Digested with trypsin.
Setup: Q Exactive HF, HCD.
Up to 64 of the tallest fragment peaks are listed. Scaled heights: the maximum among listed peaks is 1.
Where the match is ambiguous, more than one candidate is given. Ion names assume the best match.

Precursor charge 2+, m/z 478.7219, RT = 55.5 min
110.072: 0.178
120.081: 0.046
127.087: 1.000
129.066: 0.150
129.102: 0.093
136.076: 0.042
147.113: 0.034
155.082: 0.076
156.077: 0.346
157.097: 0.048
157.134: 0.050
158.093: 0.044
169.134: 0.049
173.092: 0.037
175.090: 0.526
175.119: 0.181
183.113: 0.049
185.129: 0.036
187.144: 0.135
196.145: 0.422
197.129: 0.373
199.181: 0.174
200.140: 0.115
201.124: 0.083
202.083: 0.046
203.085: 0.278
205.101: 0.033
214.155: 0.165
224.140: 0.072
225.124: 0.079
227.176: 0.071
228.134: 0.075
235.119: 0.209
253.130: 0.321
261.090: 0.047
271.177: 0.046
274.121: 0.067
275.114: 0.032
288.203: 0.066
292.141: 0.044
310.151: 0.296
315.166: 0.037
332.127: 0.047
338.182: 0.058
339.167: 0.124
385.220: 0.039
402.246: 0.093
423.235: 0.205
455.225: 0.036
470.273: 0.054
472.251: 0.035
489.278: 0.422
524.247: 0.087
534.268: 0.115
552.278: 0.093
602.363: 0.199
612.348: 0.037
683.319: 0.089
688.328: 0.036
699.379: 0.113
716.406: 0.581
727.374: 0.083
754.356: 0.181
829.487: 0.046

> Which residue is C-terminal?
Histidine [H].

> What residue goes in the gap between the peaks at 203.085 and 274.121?
The observed gap, 71.036, agrees with the residue mass of alanine (A), 71.037.

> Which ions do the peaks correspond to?
  156.077 y1+ +H
  253.130 y2+ +P
  310.151 y3+ +G
  423.235 y4+ +L
  552.278 y5+ +E
  683.319 y6+ +M
  754.356 y7+ +A
  203.085 b2+ +AM
  274.121 b3+ +A
  235.119 y2-H2O+
  292.141 y3-H2O+
  534.268 y5-H2O+
  175.090 a2+
  332.127 AME internal
  110.072 imm. H

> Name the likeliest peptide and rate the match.
AMAMELGPH
Assignment confidence: 0.99
Runners-up: none close

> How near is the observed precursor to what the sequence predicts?
Computed m/z 478.7201, giving +3.9 ppm error.

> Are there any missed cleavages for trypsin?
The peptide contains none.